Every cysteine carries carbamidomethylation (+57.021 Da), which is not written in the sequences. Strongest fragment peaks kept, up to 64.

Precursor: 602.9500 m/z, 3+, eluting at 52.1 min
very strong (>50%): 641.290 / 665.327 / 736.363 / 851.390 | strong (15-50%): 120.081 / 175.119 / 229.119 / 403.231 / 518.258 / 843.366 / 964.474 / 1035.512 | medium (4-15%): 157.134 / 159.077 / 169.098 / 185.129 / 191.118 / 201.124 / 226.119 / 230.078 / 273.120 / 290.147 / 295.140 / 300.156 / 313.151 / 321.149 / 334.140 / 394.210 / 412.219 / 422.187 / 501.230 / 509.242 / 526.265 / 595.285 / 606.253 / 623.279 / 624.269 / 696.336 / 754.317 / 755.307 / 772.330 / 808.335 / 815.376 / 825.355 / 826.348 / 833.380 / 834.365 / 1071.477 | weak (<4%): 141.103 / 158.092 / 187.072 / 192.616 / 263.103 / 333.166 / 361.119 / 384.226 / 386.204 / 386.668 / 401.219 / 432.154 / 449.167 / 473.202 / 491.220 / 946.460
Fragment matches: 175.119 (y1), 290.147 (y2), 403.231 (y3), 518.258 (y4), 665.327 (y5), 333.166 (y5++), 736.363 (y6), 851.390 (y7), 964.474 (y8), 1035.512 (y9), 169.098 (b2), 226.119 (b3), 313.151 (b4), 412.219 (b5), 526.265 (b6), 641.290 (b7), 772.330 (b8), 843.366 (b9), 1071.477 (b11), 158.092 (y1-NH3), 273.120 (y2-NH3), 386.204 (y3-NH3), 501.230 (y4-NH3), 833.380 (y7-H2O), 834.365 (y7-NH3), 946.460 (y8-H2O), 295.140 (b4-H2O), 394.210 (b5-H2O), 509.242 (b6-NH3), 623.279 (b7-H2O), 624.269 (b7-NH3), 754.317 (b8-H2O), 755.307 (b8-NH3), 825.355 (b9-H2O), 826.348 (b9-NH3), 141.103 (a2), 384.226 (a5), 815.376 (a9), 157.134 (int(AL-CO)), 159.077 (int(DA-CO)), 185.129 (int(AL)), 187.072 (int(DA)), 201.124 (int(LD-CO)), 229.119 (int(LD)), 230.078 (int(ND)), 263.103 (int(FD)), 300.156 (int(ALD)), 334.140 (int(DAF)), 361.119 (int(NDM)), 432.154 (int(NDMA)), 449.167 (int(DAFD)), 120.081 (imm(F))
Sequence: PAGSVNDMALDAFDLDR
Estimated probability: 99%
Also possible: none
Precursor error: +1.5 ppm | Share of listed intensity explained: 93% | Protein match: Ena/VASP-like protein (EVL, Q9UI08) | Precursor neutral mass: 1805.828 Da | Order taken from the database: P1-A2

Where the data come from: Species of origin: Homo sapiens. Protease for the digest: trypsin. Ion dissociation was performed by HCD.